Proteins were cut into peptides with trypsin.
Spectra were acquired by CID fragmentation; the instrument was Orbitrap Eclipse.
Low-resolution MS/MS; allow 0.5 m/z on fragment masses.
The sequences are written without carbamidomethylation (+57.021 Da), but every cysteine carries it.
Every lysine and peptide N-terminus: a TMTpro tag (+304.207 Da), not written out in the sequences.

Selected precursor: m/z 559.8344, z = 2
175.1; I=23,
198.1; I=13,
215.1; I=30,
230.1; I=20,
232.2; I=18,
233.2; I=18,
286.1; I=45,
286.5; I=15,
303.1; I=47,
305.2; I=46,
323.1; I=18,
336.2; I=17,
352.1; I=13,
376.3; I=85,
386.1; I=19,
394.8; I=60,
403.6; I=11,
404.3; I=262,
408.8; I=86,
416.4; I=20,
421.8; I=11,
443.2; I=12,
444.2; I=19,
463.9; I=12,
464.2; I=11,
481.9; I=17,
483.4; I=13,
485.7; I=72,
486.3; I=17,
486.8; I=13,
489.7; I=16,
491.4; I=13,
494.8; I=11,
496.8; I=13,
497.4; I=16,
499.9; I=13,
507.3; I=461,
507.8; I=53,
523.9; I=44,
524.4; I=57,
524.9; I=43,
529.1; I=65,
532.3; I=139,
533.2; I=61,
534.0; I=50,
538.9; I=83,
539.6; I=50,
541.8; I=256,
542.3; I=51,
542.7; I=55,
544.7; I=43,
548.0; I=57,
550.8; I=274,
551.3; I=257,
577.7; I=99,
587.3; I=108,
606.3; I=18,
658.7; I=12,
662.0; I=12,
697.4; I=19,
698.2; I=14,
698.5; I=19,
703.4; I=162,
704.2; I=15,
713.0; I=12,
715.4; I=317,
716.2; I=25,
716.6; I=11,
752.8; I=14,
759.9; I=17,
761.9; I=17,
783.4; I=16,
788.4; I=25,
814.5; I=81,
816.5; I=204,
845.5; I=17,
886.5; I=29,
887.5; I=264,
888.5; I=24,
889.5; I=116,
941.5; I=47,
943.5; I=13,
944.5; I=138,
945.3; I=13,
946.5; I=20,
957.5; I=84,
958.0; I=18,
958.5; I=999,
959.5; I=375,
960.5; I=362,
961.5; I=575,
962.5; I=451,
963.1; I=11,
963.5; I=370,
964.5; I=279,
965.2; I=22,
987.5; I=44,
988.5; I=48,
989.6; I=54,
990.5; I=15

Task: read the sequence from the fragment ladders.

Given a precursor m/z of 559.8344 and a charge of 2+, the neutral mass equals 1117.654 Da.

y-ion series, C-terminus onward, starting at 19.018 (water plus a proton):
y1 175.1: +156.1 = R
y 303.1: +128.0 = perhaps Q, or A + G (order unknown)
y 416.4: +113.3 = L/I
y 587.3: +170.9 = perhaps G + N (order unknown)
y 715.4: +128.1 = Q
Going from the last y ion to the whole peptide (MH+): 403.3 = V with the terminal +304.21

Reading the b ions from the N-terminus, with a proton (1.007) as the start:
b1 404.3: +403.3 = V with the terminal +304.21
b2 532.3: +128.0 = Q
b4 703.4: +171.1 = perhaps G + N (order unknown)
b5 816.5: +113.1 = L/I
b6 887.5: +71.0 = A
b7 944.5: +57.0 = G
MH+ less water exceeds the last b ion by 156.2, corresponding to R

Sequence with mass gaps: VQ(171.1 Da)LAGR. L is written for L/I.

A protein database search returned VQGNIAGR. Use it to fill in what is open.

171.1: GN, 171.064 by calculation
Calculated mass 1117.653 Da; observed 1117.654 Da.

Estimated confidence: 99%
Explained peaks: 715.4 -> y7 | 550.8 -> prec-18(2+) | 887.5 -> b6 | 404.3 -> b1 | 816.5 -> b5 | 703.4 -> b4 | 532.3 -> b2 | 944.5 -> b7 | 587.3 -> y6 | 376.3 -> a1 | 533.2 -> b2 M+1 | 303.1 -> y3 | 286.1 -> y3-17 | 215.1 -> y2-17 | 888.5 -> b6 M+1 | 175.1 -> y1 | 416.4 -> y4